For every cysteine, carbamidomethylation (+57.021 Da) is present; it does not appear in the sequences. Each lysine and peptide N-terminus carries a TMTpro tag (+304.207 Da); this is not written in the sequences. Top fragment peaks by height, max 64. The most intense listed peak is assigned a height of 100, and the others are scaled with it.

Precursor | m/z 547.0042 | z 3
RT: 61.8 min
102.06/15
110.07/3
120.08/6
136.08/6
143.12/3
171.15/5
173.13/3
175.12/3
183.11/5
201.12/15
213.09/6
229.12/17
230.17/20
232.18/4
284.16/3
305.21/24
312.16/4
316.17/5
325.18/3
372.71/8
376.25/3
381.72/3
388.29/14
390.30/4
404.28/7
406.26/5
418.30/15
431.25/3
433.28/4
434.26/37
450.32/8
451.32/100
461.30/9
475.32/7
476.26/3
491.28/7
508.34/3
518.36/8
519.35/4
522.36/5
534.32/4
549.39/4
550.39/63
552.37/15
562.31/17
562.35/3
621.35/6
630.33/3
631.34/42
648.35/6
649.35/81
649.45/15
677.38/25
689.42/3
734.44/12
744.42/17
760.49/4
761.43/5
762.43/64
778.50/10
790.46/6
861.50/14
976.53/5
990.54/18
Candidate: EGASIVEVVK (prob. 0.99)
Calculated mass: 1637.9849 Da | Precursor mass error: +3.6 ppm | Matched intensity: 68% | Bonds covered: 9 of 9 | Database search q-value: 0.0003 | Residues the ladder does not order: none
Annotation:
imm(E) 102.06
int SI-CO 173.13
int SI-H2O 183.11
int SI 201.12
int VE 229.12
intact tag 305.21
a1 406.26
b1 434.26
y1 451.32
b2 491.28
a3 534.32
y2 550.39
b3 562.31
a4 621.35
b4-H2O 631.34
b4 649.35
a5 734.44
b5-H2O 744.42
y4-H2O 760.49
b5 762.43
y4 778.50
b6 861.50
b7 990.54

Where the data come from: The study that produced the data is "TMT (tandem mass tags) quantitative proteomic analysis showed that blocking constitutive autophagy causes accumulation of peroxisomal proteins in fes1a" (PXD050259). Origin (species): Arabidopsis thaliana. The sample: material: seedlings; medium: MS solid medium. Proteins were digested with trypsin. Tandem mass spectra were obtained on Q Exactive HF by means of HCD fragmentation.